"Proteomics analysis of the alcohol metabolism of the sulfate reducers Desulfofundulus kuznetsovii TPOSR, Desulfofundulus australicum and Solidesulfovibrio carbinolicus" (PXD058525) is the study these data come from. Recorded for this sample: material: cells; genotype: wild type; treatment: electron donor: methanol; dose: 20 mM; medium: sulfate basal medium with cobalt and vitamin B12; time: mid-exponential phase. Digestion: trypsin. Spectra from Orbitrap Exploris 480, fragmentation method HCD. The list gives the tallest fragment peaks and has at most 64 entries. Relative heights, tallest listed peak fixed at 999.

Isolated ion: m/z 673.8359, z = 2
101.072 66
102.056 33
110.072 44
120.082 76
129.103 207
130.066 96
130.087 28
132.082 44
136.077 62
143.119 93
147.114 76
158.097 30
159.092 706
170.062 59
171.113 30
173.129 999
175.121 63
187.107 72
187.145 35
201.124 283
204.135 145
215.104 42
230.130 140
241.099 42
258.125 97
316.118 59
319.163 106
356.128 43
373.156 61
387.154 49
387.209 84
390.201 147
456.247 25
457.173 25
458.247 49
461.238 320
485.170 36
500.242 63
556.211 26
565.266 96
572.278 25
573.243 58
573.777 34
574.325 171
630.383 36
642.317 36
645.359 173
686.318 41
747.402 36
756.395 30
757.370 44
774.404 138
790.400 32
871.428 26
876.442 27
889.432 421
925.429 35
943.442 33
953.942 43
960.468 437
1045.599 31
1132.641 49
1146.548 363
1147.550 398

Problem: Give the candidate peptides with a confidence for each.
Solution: TVWADEAIAADGK (confidence 0.99)

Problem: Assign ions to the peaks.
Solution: {"Imm-E": 102.056, "y1-H2O": 129.103, "y1-NH3": 130.087, "y1": 147.114, "Imm-W": 159.092, "a2": 173.129, "y2-NH3": 187.107, "b2": 201.124, "y2": 204.135, "int(WA-CO)": 230.130, "int(WA)": 258.125, "int(ADE)": 316.118, "y3": 319.163, "int(ADEA)": 387.154, "b3": 387.209, "y4": 390.201, "b4": 458.247, "y5": 461.238, "y11-NH3++": 565.266, "y11++": 573.777, "y6": 574.325, "y7": 645.359, "y8-H2O": 756.395, "y8-NH3": 757.370, "y8": 774.404, "y9-H2O": 871.428, "y9": 889.432, "y10-NH3": 943.442, "y10": 960.468, "y11": 1146.548, "y11 13C": 1147.550}

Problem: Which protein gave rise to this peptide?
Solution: Flavin reductase family protein (C3Y92_15265, A0A4P6HMQ8, Solidesulfovibrio carbinolicus), residues 137 to 149.

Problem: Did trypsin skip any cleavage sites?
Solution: None.

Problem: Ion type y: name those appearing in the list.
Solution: y1, y2, y3, y4, y5, y6, y7, y8, y9, y10 and y11.

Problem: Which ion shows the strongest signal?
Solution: m/z 173.129 corresponds to a2, i.e. the first 2 residues (TV), charge 1+, minus CO.